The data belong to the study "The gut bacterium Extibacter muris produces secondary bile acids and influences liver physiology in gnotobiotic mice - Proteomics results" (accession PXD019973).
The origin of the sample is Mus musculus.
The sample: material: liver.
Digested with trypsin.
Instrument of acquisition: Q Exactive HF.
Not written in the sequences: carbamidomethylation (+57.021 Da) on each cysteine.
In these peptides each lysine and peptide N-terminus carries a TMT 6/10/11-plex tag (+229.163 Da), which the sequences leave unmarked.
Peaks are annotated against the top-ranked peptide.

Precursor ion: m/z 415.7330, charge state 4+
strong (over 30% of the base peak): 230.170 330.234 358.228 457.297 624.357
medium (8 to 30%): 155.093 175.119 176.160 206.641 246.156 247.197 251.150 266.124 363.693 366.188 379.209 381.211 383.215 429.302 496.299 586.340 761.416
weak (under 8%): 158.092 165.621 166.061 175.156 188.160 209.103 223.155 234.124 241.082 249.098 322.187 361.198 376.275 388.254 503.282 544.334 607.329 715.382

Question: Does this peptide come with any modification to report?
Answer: No, none to report.

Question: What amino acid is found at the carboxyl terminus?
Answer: Residue: arginine (R).

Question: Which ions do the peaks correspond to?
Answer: y1 (175.12) | y2 (246.16) | y3 (383.22) | y4 (496.30) | y5 (624.36) | y6 (761.42) | y6^2 (381.21) | b1 (358.23) | b2 (457.30) | b3 (586.34) | b4 (715.38) | y1-NH3 (158.09) | y3-NH3 (366.19) | y5-NH3 (607.33) | a1 (330.23) | a2 (429.30) | internal-HA (209.10) | internal-LH-CO (223.16) | internal-LH (251.15) | internal-HQ (266.12) | internal-ALH (322.19) | internal-LHQ (379.21) | whole tag (230.17)

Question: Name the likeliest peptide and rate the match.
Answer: QVEEALHQLHAR - almost certain

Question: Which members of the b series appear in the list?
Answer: b1, b2, b3 and b4.

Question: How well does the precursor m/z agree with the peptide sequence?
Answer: The theoretical value, m/z 415.7337, yields a relative error of -1.6 ppm.